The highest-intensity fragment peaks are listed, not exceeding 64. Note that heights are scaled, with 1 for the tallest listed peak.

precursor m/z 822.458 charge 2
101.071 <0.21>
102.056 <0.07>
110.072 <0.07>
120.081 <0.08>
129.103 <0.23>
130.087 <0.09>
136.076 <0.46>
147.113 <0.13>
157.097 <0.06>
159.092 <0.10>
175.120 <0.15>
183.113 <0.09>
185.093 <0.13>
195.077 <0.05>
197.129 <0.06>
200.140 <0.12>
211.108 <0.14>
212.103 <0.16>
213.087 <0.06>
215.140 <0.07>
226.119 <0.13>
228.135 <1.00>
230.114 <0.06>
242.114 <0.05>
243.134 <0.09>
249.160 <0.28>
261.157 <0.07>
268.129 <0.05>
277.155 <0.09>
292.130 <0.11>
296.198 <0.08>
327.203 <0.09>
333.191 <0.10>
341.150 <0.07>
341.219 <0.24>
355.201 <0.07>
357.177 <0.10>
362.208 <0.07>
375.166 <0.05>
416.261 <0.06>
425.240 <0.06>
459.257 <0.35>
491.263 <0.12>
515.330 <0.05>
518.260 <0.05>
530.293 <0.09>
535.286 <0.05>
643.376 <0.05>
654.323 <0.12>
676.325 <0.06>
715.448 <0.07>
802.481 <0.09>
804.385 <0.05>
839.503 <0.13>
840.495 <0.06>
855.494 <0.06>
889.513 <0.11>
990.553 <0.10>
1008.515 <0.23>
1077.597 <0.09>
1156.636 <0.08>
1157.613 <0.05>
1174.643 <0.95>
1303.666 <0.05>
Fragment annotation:
y1: 175.120
y3: 416.261
y4: 515.330
y6: 715.448
y7: 802.481
y8: 889.513
y9: 990.553
y10: 1077.597
y11: 1174.643
b2: 228.135
b3: 341.219
y10-18^2+: 530.293
y11-18: 1156.636
y11-17: 1157.613
b2-17: 211.108
a2: 200.140
internal PS-28: 157.097
internal PS: 185.093
internal LE-28: 215.140
internal LE: 243.134
internal NLE: 357.177
Imm-Q: 101.071
Imm-E: 102.056
Plausible peptides: {"LNLEPSTSSSIVQIR": "highly likely, 90%"}
Calculated monoisotopic mass: 1642.8890 Da
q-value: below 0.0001
Taxon: Neurospora crassa
Residues the ladder does not order: L1-N2, S10-I11, Q13-I14

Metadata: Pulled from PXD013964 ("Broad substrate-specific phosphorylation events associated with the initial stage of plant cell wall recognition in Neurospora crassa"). Source species: Neurospora crassa. Sample conditions: strain: FGSC 2489; genotype: wild type; medium: Vogel's salts, pre-grown on 2% sucrose; treatment: D-galacturonic acid + L-rhamnose; dose: 1 mM each; time: 2 minute. Protease: trypsin. These spectra were measured on Q Exactive.